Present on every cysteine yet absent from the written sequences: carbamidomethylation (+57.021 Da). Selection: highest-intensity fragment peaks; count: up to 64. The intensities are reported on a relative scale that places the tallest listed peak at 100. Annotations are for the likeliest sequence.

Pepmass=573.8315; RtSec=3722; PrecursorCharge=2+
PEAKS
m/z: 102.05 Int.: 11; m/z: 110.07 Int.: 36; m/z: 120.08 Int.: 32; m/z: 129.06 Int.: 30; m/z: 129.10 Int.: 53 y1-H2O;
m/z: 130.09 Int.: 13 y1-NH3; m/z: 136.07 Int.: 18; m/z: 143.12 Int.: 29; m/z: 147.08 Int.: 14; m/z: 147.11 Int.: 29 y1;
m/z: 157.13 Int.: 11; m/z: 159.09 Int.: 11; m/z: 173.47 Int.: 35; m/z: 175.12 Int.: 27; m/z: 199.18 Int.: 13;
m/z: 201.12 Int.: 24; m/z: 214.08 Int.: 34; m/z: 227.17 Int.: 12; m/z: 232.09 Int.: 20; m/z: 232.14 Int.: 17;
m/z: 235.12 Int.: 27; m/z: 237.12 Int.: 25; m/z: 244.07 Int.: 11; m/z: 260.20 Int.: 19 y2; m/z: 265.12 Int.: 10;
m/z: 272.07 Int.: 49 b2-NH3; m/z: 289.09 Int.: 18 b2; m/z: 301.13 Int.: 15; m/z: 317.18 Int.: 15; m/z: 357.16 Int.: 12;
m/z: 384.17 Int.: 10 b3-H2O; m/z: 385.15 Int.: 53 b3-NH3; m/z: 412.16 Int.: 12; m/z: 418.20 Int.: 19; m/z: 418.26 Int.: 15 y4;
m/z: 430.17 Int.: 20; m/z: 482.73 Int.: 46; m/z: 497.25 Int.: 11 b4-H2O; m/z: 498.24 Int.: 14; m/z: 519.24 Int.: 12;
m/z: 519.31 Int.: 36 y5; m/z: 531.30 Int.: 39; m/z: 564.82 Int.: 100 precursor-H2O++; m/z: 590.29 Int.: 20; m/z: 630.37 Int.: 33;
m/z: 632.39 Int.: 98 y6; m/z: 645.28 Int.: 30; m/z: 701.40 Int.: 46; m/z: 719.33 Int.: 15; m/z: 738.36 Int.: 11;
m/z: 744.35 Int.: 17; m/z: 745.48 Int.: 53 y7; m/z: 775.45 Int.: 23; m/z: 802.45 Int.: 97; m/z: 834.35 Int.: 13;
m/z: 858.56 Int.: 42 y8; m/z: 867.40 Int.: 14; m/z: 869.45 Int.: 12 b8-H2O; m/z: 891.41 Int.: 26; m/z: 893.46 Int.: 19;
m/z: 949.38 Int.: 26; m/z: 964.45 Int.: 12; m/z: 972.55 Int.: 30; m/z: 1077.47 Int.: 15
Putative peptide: QCLILTSALK (99%)
Chemical formula: C50H91N13O15S
Theoretical neutral mass: 1145.6478 Da
Precursor mass error: +0.5 ppm
Matched intensity: 36%
Bonds covered: 7 of 9
Likely interfering peptide: VEYHIVDGDPHNLLAIKDDEATGEGR/5 at m/z 573.48, with y1 = 175.12; y2 = 232.14; y4 = 418.20; y6 = 590.29; y7 = 719.33; y8 = 834.35; y9 = 949.38; y10 = 1077.47

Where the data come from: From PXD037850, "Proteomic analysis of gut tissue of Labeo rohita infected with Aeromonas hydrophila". The sample was obtained from Labeo rohita. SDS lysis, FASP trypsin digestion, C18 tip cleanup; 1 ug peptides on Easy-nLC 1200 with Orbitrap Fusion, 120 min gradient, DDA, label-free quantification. Digestion protease: trypsin. Fragmentation: HCD; instrument: Orbitrap Fusion.